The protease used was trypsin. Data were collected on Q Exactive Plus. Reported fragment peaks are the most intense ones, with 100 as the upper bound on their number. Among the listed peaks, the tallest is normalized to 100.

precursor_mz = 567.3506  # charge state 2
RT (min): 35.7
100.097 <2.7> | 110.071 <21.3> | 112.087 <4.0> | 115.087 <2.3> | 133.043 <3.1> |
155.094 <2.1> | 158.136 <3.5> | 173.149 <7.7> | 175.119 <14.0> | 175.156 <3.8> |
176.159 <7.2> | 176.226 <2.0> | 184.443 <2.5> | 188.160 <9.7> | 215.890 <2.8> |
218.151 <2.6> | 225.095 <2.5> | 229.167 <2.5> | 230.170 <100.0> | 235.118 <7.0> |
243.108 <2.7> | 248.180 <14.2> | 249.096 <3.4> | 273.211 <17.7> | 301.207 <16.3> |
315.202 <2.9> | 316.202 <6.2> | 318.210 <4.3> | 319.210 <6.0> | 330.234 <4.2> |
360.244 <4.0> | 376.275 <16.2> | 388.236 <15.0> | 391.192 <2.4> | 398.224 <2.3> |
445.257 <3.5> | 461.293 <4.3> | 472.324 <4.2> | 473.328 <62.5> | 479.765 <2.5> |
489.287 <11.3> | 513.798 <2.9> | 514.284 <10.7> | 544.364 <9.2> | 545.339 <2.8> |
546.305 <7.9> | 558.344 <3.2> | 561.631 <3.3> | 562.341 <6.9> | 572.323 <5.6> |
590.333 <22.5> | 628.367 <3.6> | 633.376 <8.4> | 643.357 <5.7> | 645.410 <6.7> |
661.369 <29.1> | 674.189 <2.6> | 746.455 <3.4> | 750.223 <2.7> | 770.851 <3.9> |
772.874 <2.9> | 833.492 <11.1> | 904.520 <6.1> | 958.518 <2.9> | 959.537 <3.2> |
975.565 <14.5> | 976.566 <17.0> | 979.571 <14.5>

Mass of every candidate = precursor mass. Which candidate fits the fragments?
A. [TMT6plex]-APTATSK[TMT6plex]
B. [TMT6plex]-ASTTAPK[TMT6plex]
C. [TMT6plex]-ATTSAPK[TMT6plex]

B

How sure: 0.99
Assignments:
376.275,y(1) +K[TMT6plex]
473.328,y(2) +P
544.364,y(3) +A
645.410,y(4) +T
746.455,y(5) +T
833.492,y(6) +S
301.207,b(1) +[TMT6plex]-A
388.236,b(2) +S
489.287,b(3) +T
590.333,b(4) +T
661.369,b(5) +A
572.323,b(4)-H2O
643.357,b(5)-H2O
273.211,a(1)
360.244,a(2)
461.293,a(3)
562.341,a(4)
633.376,a(5)
558.344,p-H2O 2+
230.170,intact tag